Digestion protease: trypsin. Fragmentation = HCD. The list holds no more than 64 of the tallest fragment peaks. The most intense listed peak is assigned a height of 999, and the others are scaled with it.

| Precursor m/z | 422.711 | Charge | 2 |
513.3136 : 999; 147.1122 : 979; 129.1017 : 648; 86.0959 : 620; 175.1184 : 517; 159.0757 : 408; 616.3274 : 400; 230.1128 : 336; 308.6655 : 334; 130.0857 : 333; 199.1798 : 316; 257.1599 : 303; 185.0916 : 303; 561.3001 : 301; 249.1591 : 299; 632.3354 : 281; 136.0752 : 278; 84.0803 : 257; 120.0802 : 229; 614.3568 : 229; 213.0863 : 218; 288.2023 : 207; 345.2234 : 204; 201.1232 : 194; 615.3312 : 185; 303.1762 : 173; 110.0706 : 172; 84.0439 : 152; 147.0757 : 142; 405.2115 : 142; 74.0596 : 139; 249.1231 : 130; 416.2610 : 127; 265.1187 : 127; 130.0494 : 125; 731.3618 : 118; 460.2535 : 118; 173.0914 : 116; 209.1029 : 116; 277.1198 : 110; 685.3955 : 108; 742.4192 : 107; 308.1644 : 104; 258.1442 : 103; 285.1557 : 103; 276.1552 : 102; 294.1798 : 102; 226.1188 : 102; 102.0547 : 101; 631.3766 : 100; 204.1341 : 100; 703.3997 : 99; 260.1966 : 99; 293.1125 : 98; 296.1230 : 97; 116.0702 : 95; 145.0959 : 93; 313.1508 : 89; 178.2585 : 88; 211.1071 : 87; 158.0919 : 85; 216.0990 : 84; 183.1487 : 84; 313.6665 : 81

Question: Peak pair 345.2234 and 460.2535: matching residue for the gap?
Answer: A difference of 115.0301 is observed; it matches aspartate (D), residue mass 115.0269.

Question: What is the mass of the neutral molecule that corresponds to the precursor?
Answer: Neutral mass = 2 × (m/z − 1.00728) = 843.407 Da.

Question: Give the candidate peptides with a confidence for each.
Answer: DPATDVAR
Estimated confidence: 0.99
Alternative assignments: -

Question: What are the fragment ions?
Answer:
175.1184 y1
345.2234 y3
460.2535 y4
561.3001 y5
632.3354 y6
213.0863 b2
158.0919 y1-NH3
185.0916 a2
74.0596 T immonium

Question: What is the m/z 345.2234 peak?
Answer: m/z 345.2234: y3, the last 3 residues (VAR), charge 1+.

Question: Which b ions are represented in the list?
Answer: b2.

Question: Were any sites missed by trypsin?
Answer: Zero missed sites.

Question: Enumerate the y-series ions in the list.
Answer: y1, y3, y4, y5 and y6.